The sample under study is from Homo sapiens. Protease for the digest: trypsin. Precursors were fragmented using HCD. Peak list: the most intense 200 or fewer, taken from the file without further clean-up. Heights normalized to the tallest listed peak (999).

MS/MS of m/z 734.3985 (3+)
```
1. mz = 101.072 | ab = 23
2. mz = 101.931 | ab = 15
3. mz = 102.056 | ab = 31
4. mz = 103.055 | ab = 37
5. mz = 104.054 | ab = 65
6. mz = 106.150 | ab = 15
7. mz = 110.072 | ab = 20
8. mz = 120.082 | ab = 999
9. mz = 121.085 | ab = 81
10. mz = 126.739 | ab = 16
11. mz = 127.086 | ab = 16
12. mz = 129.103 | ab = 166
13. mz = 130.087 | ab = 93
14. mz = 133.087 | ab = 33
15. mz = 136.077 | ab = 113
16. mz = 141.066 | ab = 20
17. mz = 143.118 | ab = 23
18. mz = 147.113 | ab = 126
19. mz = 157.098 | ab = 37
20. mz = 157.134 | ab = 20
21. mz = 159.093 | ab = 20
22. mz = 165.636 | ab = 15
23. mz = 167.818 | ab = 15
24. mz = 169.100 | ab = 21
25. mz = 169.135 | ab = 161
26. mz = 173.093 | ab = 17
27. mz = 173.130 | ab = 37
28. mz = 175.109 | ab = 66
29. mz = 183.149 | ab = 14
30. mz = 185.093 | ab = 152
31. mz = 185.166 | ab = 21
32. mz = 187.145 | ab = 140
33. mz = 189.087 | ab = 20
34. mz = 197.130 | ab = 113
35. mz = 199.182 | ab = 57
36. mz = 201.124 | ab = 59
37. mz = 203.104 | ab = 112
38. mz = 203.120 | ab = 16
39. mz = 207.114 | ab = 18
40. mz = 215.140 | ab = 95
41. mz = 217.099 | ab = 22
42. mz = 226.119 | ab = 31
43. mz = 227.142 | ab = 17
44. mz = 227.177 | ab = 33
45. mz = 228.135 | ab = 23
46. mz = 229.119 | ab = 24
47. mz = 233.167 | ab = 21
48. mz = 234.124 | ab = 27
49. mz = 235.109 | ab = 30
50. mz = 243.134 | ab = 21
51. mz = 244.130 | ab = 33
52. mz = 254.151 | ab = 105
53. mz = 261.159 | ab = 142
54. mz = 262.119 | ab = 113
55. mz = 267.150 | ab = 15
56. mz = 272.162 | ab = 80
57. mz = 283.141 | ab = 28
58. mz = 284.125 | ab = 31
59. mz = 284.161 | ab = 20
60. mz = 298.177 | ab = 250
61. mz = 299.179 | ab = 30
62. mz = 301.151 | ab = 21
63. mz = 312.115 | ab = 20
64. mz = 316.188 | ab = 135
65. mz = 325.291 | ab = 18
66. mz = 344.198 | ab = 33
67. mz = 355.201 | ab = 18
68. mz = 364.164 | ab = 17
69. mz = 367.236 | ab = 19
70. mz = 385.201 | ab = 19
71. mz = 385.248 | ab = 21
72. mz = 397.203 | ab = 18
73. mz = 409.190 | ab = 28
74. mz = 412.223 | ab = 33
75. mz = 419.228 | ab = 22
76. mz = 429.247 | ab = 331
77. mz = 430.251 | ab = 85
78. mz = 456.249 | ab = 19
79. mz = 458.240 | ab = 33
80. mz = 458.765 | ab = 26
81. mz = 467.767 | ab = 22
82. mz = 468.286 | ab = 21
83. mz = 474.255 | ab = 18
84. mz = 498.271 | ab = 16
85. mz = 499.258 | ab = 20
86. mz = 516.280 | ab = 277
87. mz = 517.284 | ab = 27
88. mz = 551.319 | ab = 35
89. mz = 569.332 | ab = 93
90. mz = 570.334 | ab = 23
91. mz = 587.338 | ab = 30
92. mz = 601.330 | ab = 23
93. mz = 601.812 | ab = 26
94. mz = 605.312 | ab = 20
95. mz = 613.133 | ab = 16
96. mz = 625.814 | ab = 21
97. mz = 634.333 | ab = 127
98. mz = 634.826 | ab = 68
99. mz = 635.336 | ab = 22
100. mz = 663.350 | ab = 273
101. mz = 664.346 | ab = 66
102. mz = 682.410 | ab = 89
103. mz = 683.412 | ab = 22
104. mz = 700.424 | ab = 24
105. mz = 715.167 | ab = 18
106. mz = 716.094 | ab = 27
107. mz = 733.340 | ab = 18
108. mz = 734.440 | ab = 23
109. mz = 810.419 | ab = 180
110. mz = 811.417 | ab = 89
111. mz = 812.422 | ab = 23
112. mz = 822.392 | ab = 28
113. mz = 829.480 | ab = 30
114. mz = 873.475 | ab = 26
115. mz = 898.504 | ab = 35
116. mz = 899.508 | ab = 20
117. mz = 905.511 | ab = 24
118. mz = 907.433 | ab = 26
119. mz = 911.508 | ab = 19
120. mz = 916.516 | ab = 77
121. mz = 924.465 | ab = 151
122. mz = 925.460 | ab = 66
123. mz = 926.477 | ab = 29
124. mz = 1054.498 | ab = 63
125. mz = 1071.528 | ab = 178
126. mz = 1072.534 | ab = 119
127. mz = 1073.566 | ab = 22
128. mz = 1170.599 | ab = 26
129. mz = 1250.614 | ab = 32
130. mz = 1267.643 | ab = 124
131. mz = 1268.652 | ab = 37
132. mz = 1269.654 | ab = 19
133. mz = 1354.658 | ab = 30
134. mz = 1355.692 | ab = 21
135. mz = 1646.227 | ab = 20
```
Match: TTLLGTIFSPVFNFFSPANK
Conf.: 0.99
Formula: C106H157N23O28 | Precursor error: +7.6 ppm | Bonds covered: 14 of 19 | Order taken from the database: L4-T6, F8-S9, P17-A18
Peak labels:
| m/z | ion |
|---|---|
| 147.113 | y(1) |
| 261.159 | y(2) |
| 429.247 | y(4) |
| 516.280 | y(5) |
| 663.350 | y(6) |
| 810.419 | y(7) |
| 924.465 | y(8) |
| 1071.528 | y(9) |
| 1170.599 | y(10) |
| 1267.643 | y(11) |
| 634.333 | y(11)++ |
| 203.104 | b(2) |
| 316.188 | b(3) |
| 587.338 | b(6) |
| 700.424 | b(7) |
| 129.103 | y(1)-H2O |
| 130.087 | y(1)-NH3 |
| 244.130 | y(2)-NH3 |
| 412.223 | y(4)-NH3 |
| 498.271 | y(5)-H2O |
| 499.258 | y(5)-NH3 |
| 397.203 | y(7)-NH3++ |
| 907.433 | y(8)-NH3 |
| 1054.498 | y(9)-NH3 |
| 1250.614 | y(11)-NH3 |
| 625.814 | y(11)-NH3++ |
| 185.093 | b(2)-H2O |
| 298.177 | b(3)-H2O |
| 468.286 | b(5)-H2O |
| 569.332 | b(6)-H2O |
| 682.410 | b(7)-H2O |
| 829.480 | b(8)-H2O |
| 916.516 | b(9)-H2O |
| 175.109 | a(2) |
| 169.100 | PA internal |
| 169.135 | PV-CO internal |
| 187.145 | TL-CO internal |
| 197.130 | PV internal |
| 199.182 | LL-CO internal |
| 207.114 | FS-CO internal |
| 215.140 | TL internal |
| 217.099 | FS-H2O internal |
| 227.177 | LL internal |
| 234.124 | FN-CO internal |
| 235.109 | FS internal |
| 254.151 | LGT-H2O internal |
| 262.119 | FN internal |
| 272.162 | LGT internal |
| 283.141 | PAN internal |
| 284.161 | SPV internal |
| 344.198 | PVF internal |
| 385.248 | TLLG internal |
| 409.190 | FNF internal |
| 419.228 | GTIF internal |
| 458.240 | PVFN internal |
| 605.312 | PVFNF internal |
| 120.082 | immonium F |
| 121.085 | immonium F iso1 |
| 299.179 | b(3)-H2O iso1 |
| 430.251 | y(4) iso1 |
| 517.284 | y(5) iso1 |
| 570.334 | b(6)-H2O iso1 |
| 683.412 | b(7)-H2O iso1 |
| 811.417 | y(7) iso1 |
| 812.422 | y(7) iso2 |
| 925.460 | y(8) iso1 |
| 1072.534 | y(9) iso1 |
| 1268.652 | y(11) iso1 |
| 1269.654 | y(11) iso2 |